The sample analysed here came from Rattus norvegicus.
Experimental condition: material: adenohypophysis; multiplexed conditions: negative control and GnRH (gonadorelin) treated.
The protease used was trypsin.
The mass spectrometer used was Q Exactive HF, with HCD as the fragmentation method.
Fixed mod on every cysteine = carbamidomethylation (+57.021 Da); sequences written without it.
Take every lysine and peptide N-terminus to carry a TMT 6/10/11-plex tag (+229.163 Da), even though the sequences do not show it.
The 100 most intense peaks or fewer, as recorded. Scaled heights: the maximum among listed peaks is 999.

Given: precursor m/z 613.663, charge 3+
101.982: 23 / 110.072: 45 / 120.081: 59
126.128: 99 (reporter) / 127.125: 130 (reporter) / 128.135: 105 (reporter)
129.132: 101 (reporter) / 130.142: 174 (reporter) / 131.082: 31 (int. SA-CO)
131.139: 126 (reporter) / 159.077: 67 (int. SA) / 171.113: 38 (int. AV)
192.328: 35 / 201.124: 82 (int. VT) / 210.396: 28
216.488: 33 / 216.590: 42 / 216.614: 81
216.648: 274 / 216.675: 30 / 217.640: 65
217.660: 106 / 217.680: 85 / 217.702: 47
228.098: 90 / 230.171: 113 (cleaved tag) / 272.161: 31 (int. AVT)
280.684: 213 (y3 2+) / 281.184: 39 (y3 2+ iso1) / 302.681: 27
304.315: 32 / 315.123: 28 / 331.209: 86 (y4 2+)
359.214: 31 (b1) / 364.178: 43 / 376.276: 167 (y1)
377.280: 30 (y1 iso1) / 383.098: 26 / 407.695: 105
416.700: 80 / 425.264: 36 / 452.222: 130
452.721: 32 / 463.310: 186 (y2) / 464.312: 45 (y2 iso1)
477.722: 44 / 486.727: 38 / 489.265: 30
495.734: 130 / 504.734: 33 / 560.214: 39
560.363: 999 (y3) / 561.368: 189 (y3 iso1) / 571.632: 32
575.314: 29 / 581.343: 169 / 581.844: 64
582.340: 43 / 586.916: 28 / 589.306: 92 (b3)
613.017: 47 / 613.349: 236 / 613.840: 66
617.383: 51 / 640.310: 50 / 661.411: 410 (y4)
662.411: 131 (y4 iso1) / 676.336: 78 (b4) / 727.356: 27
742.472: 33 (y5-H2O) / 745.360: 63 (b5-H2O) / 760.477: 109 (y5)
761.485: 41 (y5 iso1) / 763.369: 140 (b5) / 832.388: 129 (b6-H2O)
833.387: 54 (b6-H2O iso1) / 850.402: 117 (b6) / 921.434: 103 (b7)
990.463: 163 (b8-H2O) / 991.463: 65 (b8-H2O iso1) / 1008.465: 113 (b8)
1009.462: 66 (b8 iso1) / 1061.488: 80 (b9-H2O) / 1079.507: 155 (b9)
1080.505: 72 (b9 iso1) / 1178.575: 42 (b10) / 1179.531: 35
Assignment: ETESSSASAVTPSK (secure)
Modifications: only the fixed ones
Elemental formula: C71[13C]8H133N17[15N]2O30
Calculated mass: 1837.9675 Da
Share of listed intensity explained: 66%
Bonds covered: 12 of 13
Protein's organism: Rattus norvegicus
Order taken from the database: T2-E3